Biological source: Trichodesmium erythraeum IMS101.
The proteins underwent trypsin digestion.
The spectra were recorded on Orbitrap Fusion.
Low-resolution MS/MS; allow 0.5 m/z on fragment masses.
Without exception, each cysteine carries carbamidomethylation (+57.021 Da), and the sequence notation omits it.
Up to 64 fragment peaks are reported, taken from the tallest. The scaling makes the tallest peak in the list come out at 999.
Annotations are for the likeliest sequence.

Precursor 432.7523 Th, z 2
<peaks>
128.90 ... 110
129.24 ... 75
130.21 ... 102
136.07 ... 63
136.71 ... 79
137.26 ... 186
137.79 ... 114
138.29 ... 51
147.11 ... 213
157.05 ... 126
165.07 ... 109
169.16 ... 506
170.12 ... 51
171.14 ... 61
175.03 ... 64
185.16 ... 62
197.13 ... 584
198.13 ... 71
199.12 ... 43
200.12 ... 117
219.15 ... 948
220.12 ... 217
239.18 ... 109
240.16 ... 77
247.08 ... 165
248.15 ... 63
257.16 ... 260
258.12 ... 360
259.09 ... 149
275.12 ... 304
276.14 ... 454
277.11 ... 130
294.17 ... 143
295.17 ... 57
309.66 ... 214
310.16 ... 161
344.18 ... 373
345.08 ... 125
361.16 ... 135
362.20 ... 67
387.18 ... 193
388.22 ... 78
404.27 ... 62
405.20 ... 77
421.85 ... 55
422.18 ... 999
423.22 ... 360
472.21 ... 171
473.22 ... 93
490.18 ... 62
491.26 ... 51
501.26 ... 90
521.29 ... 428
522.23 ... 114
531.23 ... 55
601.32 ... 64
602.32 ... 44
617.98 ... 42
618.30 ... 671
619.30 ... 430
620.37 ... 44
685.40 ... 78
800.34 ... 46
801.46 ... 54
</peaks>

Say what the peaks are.
147.11 (y1 +K); 275.12 (y2 +Q); 422.18 (y3 +F); 521.29 (y4 +V); 618.30 (y5 +P); 309.66 (y5²⁺); 247.08 (b2 +VF); 344.18 (b3 +P); 257.16 (y2-H2O); 258.12 (y2-NH3); 404.27 (y3-H2O); 405.20 (y3-NH3); 601.32 (y5-NH3); 219.15 (a2); 423.22 (y3 13C); 522.23 (y4 13C)

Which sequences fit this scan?
VFPVFQK - 0.99

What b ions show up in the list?
b2 and b3.

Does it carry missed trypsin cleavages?
Missed sites: 0.